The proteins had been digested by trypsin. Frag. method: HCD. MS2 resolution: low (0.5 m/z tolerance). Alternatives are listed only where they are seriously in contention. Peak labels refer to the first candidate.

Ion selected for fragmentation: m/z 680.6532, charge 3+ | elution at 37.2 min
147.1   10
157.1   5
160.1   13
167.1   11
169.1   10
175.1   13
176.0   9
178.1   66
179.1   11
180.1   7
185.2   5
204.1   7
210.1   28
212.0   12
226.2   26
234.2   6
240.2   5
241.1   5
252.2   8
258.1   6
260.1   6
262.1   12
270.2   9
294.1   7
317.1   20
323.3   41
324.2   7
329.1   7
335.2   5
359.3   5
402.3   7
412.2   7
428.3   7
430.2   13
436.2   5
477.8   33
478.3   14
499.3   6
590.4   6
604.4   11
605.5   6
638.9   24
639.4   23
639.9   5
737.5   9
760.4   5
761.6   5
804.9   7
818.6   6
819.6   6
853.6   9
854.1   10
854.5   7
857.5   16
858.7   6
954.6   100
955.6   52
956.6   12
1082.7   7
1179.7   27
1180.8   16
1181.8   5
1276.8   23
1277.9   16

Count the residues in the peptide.
Its length is 19 residues.

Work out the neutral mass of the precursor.
The value is 2038.938 Da, the product of (m/z − 1.00728) and 3.

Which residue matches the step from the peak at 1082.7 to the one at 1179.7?
The gap is 97.0, which matches proline (P), residue mass 97.1.

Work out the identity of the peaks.
428.3 is y4, 499.3 is y5, 760.4 is y7, 857.5 is y8, 954.6 is y9, 477.8 is y9++, 1082.7 is y10, 1179.7 is y11, 590.4 is y11++, 1276.8 is y12, 638.9 is y12++, 804.9 is y15++, 853.6 is y16++, 335.2 is b3, 604.4 is b6, 317.1 is b3-H2O, 147.1 is a2, 175.1 is b2 or y1, 605.5 is b6 13C, 858.7 is y8 13C, 955.6 is y9 13C, 1180.8 is y11 13C, 1277.9 is y12 13C

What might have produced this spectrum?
{"SSC[+57.0215]PATC[+57.0215]PPKPPTC[+57.0215]APGVR": 0.99}

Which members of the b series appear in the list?
b3 and b6.

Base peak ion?
The peak at m/z 954.6 is assigned to y9, which represents the last 9 residues (PPTCAPGVR), charge 1+.

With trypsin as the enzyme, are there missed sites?
No missed sites.

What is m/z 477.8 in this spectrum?
That peak, m/z 477.8, is y9++: the last 9 residues (PPTCAPGVR), charge 2+.